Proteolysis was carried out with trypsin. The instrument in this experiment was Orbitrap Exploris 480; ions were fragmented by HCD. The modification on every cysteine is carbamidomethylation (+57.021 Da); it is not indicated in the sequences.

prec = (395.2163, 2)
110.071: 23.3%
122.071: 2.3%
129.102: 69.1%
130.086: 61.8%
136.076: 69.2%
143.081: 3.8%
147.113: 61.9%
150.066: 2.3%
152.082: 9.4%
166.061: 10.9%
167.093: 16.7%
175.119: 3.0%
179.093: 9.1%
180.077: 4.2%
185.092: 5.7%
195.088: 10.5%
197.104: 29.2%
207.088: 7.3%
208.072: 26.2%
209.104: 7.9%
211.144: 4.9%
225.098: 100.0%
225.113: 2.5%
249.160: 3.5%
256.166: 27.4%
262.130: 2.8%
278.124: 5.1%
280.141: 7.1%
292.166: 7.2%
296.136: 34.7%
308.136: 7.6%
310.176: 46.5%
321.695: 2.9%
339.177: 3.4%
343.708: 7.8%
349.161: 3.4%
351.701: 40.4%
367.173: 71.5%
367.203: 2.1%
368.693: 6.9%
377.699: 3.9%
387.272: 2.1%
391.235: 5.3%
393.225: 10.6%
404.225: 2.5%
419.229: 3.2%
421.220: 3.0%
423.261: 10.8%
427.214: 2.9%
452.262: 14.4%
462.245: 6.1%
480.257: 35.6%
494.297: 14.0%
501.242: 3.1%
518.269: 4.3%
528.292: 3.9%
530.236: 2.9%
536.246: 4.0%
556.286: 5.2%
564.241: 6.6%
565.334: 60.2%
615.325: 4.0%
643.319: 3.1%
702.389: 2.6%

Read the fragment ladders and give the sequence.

Precursor m/z 395.2163, charge 2+, neutral mass 788.418 Da.

From the C-terminus, the y series, with water plus one proton (19.018) as its origin:
y1 147.113: +128.095 = K
y2 310.176: +163.063 = Y
y3 423.261: +113.085 = L/I
y4 494.297: +71.036 = A
y5 565.334: +71.037 = A
y6 702.389: +137.055 = H
Step from the last y ion to MH+: 87.04 = S

From a start of one proton (1.007), the b ions read from the N-terminal end:
b2 225.098: +224.091 = a gap, perhaps H + S
b3 296.136: +71.038 = A
b4 367.173: +71.037 = A
b5 480.257: +113.084 = L/I
b6 643.319: +163.062 = Y
From: last b ion; to: whole peptide (MH+ - H2O); difference: 128.10 = K

Spectrum assigned to SHAALYK (calc. 788.418 Da). The masses do not tell L from I, so that choice is not read from the ladders.

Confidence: 0.99
Marked peaks: [(110.071, "immonium H"), (129.102, "y1-H2O"), (130.086, "y1-NH3"), (136.076, "immonium Y"), (143.081, "internal AA"), (147.113, "y1"), (197.104, "a2"), (207.088, "b2-H2O"), (209.104, "internal HA"), (225.098, "b2"), (256.166, "internal AAL"), (278.124, "b3-H2O"), (280.141, "internal HAA"), (292.166, "y2-H2O"), (296.136, "b3"), (310.176, "y2"), (339.177, "a4"), (349.161, "b4-H2O"), (351.701, "y6(2+)"), (367.173, "b4"), (393.225, "internal HAAL"), (419.229, "internal AALY"), (423.261, "y3"), (452.262, "a5"), (462.245, "b5-H2O"), (480.257, "b5"), (494.297, "y4"), (565.334, "y5"), (615.325, "a6"), (643.319, "b6"), (702.389, "y6")]